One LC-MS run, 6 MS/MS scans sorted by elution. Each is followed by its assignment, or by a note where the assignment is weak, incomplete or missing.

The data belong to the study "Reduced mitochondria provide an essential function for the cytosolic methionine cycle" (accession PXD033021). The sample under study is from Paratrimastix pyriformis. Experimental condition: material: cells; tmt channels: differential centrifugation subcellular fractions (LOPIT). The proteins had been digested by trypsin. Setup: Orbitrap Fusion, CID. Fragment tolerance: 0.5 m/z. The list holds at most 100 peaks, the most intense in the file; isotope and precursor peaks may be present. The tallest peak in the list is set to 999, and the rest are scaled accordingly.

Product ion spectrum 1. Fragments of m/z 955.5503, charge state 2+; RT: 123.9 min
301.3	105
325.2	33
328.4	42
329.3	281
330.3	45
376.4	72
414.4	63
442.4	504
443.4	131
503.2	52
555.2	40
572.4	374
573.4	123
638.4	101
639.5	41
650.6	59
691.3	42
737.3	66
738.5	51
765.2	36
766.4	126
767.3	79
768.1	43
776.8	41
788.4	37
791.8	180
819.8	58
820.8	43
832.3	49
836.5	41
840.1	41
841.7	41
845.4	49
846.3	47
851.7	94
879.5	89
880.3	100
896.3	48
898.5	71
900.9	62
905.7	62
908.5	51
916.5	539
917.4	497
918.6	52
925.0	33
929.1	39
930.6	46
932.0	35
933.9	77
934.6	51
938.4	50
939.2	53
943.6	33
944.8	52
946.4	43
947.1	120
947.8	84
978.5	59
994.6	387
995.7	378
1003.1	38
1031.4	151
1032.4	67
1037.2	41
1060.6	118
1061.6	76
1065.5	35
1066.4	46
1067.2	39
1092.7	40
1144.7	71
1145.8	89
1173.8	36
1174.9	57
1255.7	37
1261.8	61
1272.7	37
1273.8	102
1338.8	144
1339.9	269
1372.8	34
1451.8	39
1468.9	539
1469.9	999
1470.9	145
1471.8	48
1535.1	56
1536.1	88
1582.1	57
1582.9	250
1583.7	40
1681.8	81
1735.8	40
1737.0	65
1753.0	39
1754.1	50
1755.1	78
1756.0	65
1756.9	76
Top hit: [TMT6plex]-VLPVQIDAGTN[Deamidated]NVALR
Confidence: 0.98
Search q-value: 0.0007
Protein: Malic enzyme (PAPYR_8487, A0ABQ8UD51)
Residues: 120-135
Fragment assignments: a1 (301.3), b1 (329.3), a2 (414.4), b2 (442.4), b2 13C (443.4), y5 (572.4), y5 13C (573.4), b4 (638.4), b4 13C (639.5), b5 (766.4), b5 13C (767.3), y7 (788.4), y15^2 (791.8), y8 (845.4), a6 (851.7), b6 (879.5), y9-18 (898.5), y9 (916.5), b7 (994.6), y10 (1031.4), y10 13C (1032.4), y11 (1144.7), y12-17 (1255.7), y12 (1272.7), b11 (1338.8), y14-17 (1451.8), y14 (1468.9)

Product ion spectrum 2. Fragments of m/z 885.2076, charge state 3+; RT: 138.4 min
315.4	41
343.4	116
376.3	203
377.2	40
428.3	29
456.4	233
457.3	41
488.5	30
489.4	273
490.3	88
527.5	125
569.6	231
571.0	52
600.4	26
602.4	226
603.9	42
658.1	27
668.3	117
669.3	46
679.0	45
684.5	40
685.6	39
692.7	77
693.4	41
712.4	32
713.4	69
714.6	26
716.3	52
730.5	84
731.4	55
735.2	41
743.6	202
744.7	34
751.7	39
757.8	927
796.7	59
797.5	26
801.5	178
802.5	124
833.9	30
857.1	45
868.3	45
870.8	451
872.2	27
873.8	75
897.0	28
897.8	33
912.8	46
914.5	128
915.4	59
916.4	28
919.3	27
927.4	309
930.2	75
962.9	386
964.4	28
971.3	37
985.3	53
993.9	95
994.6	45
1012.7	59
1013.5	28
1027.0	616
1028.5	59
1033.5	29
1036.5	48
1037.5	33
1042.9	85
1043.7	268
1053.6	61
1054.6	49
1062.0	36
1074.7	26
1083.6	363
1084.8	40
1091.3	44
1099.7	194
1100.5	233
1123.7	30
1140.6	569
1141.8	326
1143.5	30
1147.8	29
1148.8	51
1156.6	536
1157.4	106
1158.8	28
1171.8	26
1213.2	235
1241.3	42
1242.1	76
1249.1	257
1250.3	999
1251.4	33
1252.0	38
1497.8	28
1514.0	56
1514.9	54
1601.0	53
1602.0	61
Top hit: [TMT6plex]-LLLN[Deamidated]QTLDEK[TMT6plex]VAELRLLGR
Confidence: 0.75
Competing matches: [TMT6plex]-LLLNQ[Deamidated]TLDEK[TMT6plex]VAELRLLGR (0.05)
Fragment assignments (best match): a1 (315.4), b1 (343.4), b2 (456.4), b2 13C (457.3), b3 (569.6), b4 (684.5), y10^2 (692.7), y13^2 (870.8), y8 (927.4), y9 or b7 (1027.0), y17^2 (1099.7), y18^2 (1156.6)

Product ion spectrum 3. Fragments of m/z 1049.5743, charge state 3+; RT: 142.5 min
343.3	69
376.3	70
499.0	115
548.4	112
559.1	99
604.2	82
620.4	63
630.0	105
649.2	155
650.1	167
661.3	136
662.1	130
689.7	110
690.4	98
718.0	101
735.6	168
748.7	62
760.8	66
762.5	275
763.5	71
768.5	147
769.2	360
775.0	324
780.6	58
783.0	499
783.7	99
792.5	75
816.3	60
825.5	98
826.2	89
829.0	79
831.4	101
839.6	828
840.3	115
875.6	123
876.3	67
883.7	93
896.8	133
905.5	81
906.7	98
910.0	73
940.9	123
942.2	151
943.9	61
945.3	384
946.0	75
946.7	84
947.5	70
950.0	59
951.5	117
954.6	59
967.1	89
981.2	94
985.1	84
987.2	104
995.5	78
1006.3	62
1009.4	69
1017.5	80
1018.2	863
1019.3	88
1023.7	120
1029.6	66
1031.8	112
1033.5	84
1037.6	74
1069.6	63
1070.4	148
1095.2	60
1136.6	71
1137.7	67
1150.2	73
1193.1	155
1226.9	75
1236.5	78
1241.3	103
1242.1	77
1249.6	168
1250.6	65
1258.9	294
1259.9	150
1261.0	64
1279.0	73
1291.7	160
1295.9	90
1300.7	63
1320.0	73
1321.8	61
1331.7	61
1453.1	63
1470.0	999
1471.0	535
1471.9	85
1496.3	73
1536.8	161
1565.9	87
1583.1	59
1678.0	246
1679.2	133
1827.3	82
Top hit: [TMT6plex]-LSEPINWHN[Deamidated]GWLPNPQSALLTTAK[TMT6plex]
Confidence: 0.90
Competing matches: [TMT6plex]-LSEPIN[Deamidated]WHNGWLPNPQSALLTTAK[TMT6plex] (0.05)
Protein: Aminoacyl-histidine dipeptidase (PAPYR_5756, A0ABQ8UM35)
Residues: 469-492
Fragment assignments (best match): b1 (343.3), y1 (376.3), y3 (548.4), b8^2 (604.2), y10^2 (630.0), b9^2 (661.3), y12^2 (735.6), y5 (762.5), y5 13C (763.5), b11^2 (783.0), b12^2 (839.6), y6 (875.6), b6 (883.7), y22^3 (906.7), b14^2 (945.3), y7 (946.7), y8 (1033.5), b7 (1069.6), b18^2 (1136.6), b19^2 (1193.1), b20^2 (1249.6), y10 (1258.9), y10 13C (1259.9), b9 (1321.8), y12 (1470.0), y12 13C (1471.0), a11 (1536.8), y13 (1583.1), b12 (1678.0)

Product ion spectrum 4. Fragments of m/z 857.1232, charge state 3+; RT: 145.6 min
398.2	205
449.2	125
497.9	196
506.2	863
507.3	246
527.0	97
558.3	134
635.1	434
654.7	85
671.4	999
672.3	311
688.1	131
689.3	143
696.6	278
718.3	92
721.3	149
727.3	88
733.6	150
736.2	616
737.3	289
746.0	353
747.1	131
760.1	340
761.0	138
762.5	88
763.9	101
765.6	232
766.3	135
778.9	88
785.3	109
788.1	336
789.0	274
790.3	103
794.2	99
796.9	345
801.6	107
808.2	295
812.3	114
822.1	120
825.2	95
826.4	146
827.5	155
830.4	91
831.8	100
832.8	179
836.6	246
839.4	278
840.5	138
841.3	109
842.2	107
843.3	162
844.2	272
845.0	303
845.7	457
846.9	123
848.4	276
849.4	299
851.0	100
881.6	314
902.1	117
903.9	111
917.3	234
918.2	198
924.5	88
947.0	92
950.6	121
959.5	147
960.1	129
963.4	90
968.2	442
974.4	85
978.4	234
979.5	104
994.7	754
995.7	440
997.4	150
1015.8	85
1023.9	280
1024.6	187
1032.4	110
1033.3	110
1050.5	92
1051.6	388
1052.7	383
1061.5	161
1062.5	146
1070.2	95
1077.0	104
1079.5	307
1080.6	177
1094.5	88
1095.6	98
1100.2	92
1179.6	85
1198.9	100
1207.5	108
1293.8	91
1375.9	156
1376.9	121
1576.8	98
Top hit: [TMT6plex]-TVGALPLLGPQDVTELTEGC[Carbamidomethyl]NR
Confidence: 0.99
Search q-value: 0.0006
Protein: Linear gramicidin synthase subunit C (PAPYR_2616, A0ABQ8UQN4)
Residues: 632-653
Fragment assignments: y3 (449.2), y4 (506.2), y4 13C (507.3), b4 (558.3), y5 (635.1), b5 (671.4), b5 13C (672.3), b12^2 (696.6), y6-18 (718.3), y6 (736.2), y6 13C (737.3), b13^2 (746.0), y13^2 (760.1), y14^2 (788.1), b14^2 (796.9), y15^2 (845.0), y7 (849.4), b7 (881.6), b17^2 (968.2), y8 (978.4), y8 13C (979.5), b8 (994.7), b8 13C (995.7), b9 (1051.6), y9 (1079.5), y9 13C (1080.6)

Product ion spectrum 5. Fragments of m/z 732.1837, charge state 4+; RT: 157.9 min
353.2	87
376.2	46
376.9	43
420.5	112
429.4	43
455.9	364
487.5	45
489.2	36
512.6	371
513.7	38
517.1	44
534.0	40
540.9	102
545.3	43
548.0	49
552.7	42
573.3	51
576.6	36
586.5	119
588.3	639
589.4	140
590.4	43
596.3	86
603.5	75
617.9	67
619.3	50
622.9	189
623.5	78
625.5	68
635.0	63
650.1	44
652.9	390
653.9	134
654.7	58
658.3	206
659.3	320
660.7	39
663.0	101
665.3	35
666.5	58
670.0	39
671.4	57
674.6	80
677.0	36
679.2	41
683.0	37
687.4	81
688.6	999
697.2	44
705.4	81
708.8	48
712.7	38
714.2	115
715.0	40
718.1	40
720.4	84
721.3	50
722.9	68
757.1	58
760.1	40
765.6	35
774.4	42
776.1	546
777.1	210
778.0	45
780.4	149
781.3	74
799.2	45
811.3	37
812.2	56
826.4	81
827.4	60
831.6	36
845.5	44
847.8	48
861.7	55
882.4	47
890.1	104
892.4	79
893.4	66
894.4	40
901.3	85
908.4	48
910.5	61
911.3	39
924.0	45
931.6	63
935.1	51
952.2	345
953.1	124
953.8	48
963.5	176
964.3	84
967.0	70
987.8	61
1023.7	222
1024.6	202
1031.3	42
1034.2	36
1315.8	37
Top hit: [TMT6plex]-GAAPVVDALPAIAPPVQ[Deamidated]TVGLVAPDK[TMT6plex]
Confidence: 0.80
Fragment assignments: y1 (376.2), b8^2 (455.9), b9^2 (512.6), y3 (588.3), y3 13C (589.4), b11^2 (596.3), b5 (625.5), b12^2 (652.9), y4 (659.3), b13^2 (688.6), y13^2 (776.1), y17^2 (952.2), b9 (1023.7)

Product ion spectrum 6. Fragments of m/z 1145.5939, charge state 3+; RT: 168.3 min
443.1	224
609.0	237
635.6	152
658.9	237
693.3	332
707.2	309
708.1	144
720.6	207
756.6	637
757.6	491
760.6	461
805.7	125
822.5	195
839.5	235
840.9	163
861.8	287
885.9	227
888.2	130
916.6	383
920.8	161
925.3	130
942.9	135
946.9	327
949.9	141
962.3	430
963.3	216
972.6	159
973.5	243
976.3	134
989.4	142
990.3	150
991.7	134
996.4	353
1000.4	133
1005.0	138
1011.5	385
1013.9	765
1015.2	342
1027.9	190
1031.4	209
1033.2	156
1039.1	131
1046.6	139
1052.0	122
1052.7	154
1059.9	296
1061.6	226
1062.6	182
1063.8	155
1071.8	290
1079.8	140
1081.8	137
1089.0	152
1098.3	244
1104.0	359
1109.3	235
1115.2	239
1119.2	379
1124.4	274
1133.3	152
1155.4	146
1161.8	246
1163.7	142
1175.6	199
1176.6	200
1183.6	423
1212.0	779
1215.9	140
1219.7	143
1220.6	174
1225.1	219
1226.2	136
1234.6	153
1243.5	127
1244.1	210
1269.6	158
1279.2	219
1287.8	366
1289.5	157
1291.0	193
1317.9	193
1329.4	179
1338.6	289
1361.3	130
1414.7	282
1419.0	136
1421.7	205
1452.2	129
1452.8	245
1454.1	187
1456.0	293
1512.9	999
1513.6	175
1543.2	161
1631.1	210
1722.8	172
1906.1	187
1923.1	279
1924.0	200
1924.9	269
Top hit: [TMT6plex]-IFHEEQFGPVVPIC[Carbamidomethyl]VYN[Deamidated]SVQTPLDFIR
Confidence: 0.50
Competing matches: [TMT6plex]-IFHEEQFGPVVPIC[Carbamidomethyl]VYNSVQ[Deamidated]TPLDFIR (0.25)
Fragment assignments (best match): b4 (756.6), y6 (760.6), b12^2 (805.7), y7 (861.8), y16^2 (962.3), b15^2 (991.7), y17^2 (1011.5), b6 (1013.9), y9-17 (1071.8), y21^2 (1212.0), b20^2 (1287.8), y11 (1291.0), b21^2 (1338.6), b11 (1512.9), b26^2 (1631.1), y16 (1923.1), y16 13C (1924.0)